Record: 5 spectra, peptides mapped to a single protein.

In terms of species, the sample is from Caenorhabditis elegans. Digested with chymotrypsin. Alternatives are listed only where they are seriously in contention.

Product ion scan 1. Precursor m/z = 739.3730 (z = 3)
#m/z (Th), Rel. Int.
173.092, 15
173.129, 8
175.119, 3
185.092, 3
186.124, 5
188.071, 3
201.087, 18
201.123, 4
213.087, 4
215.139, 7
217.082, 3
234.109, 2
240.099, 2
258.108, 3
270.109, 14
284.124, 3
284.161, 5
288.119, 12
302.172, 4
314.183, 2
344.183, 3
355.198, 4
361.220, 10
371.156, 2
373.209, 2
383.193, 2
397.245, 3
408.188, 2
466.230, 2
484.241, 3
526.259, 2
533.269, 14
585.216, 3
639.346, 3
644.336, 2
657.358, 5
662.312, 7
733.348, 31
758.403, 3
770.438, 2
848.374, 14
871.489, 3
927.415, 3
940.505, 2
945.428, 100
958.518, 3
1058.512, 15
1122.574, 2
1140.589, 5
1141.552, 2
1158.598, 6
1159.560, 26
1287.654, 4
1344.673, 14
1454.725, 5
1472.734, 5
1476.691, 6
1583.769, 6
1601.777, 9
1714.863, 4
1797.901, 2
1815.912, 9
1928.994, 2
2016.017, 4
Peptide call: AESITIEQGKTLPDAEGDVSR (very strong, 99%)
Ion assignments: y1 = 175.119 | y3 = 361.220 | y5 = 533.269 | y6 = 662.312 | y7 = 733.348 | y8 = 848.374 | y9 = 945.428 | y10 = 1058.512 | y11 = 1159.560 | y12 = 1287.654 | y12++ = 644.336 | y13 = 1344.673 | y14 = 1472.734 | y15 = 1601.777 | y16 = 1714.863 | y17 = 1815.912 | y18 = 1928.994 | y19 = 2016.017 | b2 = 201.087 | b3 = 288.119 | b11 = 1158.598 | y9-H2O = 927.415 | y14-H2O = 1454.725 | y15-H2O = 1583.769 | y17-H2O = 1797.901 | b3-H2O = 270.109 | b4-H2O = 383.193 | b5-H2O = 484.241 | b11-H2O = 1140.589 | a2 = 173.092 | SI-CO internal = 173.129 | PD-CO internal = 185.092 | GK internal = 186.124 | SI internal = 201.123 | PD internal = 213.087 | IT internal = 215.139 | ES internal = 217.082 | EQ-H2O internal = 240.099 | EQ internal = 258.108 | PDA internal = 284.124 | SIT-H2O internal = 284.161 | SIT internal = 302.172 | QGK internal = 314.183 | TIE internal = 344.183 | PDAEGD internal = 585.216

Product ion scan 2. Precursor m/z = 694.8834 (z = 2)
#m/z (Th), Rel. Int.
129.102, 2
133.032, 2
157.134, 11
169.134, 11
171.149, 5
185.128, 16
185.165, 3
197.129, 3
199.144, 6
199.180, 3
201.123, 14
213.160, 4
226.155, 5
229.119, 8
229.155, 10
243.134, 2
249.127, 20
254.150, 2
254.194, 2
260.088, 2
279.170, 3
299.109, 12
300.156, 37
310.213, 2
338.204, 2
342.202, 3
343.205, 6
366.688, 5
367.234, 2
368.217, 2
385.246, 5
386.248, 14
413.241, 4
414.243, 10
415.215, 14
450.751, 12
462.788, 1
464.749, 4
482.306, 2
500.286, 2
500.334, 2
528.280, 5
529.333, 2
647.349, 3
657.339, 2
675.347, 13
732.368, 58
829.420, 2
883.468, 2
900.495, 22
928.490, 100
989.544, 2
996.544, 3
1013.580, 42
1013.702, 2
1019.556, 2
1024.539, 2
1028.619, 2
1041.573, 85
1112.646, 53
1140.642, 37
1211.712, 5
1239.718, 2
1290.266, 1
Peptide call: REEIFGPVLVVM (very strong, 99%)
Ion assignments: y2 = 249.127 | b4 = 528.280 | b5 = 675.347 | b6 = 732.368 | b6++ = 366.688 | b7 = 829.420 | b7++ = 415.215 | b8 = 928.490 | b8++ = 464.749 | b9 = 1041.573 | b10 = 1140.642 | b11 = 1239.718 | b5-H2O = 657.339 | b9-NH3 = 1024.539 | a4 = 500.286 | a5 = 647.349 | a8 = 900.495 | a9 = 1013.580 | a10 = 1112.646 | a11 = 1211.712 | PV-CO internal = 169.134 | VV-CO internal = 171.149 | VL-CO internal = 185.165 | PV internal = 197.129 | VV internal = 199.144 | VL internal = 213.160 | EI internal = 243.134 | GPV internal = 254.150 | PVL internal = 310.213 | GPVL internal = 367.234

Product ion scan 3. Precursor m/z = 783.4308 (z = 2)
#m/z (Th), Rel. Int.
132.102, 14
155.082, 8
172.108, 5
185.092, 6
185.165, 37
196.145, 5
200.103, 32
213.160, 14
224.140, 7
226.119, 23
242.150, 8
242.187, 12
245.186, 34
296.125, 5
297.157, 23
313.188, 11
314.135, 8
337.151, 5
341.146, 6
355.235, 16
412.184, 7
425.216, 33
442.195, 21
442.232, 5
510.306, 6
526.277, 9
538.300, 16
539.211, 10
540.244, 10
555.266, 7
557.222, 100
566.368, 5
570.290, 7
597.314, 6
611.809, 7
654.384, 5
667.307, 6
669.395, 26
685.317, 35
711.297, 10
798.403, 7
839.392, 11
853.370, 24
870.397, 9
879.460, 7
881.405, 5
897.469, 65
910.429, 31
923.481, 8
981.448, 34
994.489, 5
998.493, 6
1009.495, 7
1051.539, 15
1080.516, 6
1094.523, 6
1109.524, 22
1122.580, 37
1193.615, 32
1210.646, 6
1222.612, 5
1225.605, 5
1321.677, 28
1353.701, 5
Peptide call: VIKPSEQDPGAAQLL (very strong, 99%)
Ion assignments: y1 = 132.102 | y2 = 245.186 | y7 = 669.395 | y12 = 1225.605 | y13 = 1353.701 | b2 = 213.160 | b6 = 654.384 | b8 = 897.469 | b10 = 1051.539 | b10++ = 526.277 | b11 = 1122.580 | b12 = 1193.615 | b12++ = 597.314 | b13 = 1321.677 | y3-H2O = 355.235 | b8-H2O = 879.460 | a2 = 185.165 | GAA internal = 200.103 | PGA internal = 226.119 | PSE-H2O internal = 296.125 | PGAA internal = 297.157 | KPS internal = 313.188 | PSE internal = 314.135 | QDP internal = 341.146 | PGAAQ internal = 425.216 | PSEQ internal = 442.195 | KPSE internal = 442.232 | PGAAQL internal = 538.300 | PSEQD internal = 557.222

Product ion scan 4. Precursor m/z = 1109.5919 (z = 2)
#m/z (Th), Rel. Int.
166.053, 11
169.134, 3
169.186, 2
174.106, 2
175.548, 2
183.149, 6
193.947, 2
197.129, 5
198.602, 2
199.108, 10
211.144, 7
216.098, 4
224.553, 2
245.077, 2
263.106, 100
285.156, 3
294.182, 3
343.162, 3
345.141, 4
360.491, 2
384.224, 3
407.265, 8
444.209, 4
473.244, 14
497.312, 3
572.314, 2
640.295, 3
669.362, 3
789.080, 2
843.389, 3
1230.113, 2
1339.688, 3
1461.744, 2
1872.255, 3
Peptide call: TNEVDVGQIGINVPIPVPLPM[+15.9949] (very strong, 99%)
Ion assignments: y1 = 166.053 | y2 = 263.106 | y4 = 473.244 | y5 = 572.314 | y6 = 669.362 | b2 = 216.098 | b3 = 345.141 | b4 = 444.209 | b8 = 843.389 | b13 = 1339.688 | y2-CH4SO = 199.108 | b6-H2O = 640.295 | VP-CO internal = 169.134 | PI-CO internal = 183.149 | VP internal = 197.129 | PI internal = 211.144 | VGQ internal = 285.156 | PVP internal = 294.182 | NEV internal = 343.162 | GINV internal = 384.224 | VPIP internal = 407.265

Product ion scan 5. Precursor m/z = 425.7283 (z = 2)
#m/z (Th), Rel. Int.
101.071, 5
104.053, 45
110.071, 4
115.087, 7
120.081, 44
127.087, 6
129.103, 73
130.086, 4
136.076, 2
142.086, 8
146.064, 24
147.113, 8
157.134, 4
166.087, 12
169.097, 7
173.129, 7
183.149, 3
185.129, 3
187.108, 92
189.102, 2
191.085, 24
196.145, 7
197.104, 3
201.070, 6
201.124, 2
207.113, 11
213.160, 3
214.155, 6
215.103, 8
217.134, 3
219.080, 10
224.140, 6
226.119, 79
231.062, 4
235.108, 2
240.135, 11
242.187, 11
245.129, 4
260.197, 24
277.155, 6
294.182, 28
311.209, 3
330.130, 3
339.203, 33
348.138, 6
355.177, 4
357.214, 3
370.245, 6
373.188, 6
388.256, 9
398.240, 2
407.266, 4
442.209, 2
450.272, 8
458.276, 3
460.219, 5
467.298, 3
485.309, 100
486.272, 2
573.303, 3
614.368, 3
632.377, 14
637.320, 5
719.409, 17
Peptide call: MSFPQLK (very strong, 99%)
Ion assignments: y1 = 147.113 | y2 = 260.197 | y3 = 388.256 | y4 = 485.309 | y5 = 632.377 | y6 = 719.409 | b2 = 219.080 | y1-H2O = 129.103 | y1-NH3 = 130.086 | y2-H2O = 242.187 | y3-H2O = 370.245 | y4-H2O = 467.298 | b2-H2O = 201.070 | b3-H2O = 348.138 | a2 = 191.085 | PQL internal = 339.203 | FPQ internal = 373.188 | SFPQ internal = 460.219 | FPQL internal = 486.272 | imm(Q) = 101.071 | imm(M) = 104.053 | imm(F) = 120.081

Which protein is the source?
Probable methylmalonate-semialdehyde/malonate-semialdehyde dehydrogenase [acylating], mitochondrial (alh-8, P52713).

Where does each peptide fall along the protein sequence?
AESITIEQGKTLPDAEGDVSR (110-130), VIKPSEQDPGAAQLL (197-211), REEIFGPVLVVM (405-416), TNEVDVGQIGINVPIPVPLPM (451-471), MSFPQLK (517-523).

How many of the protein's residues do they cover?
Coverage: 76 of 523 residues, 15%.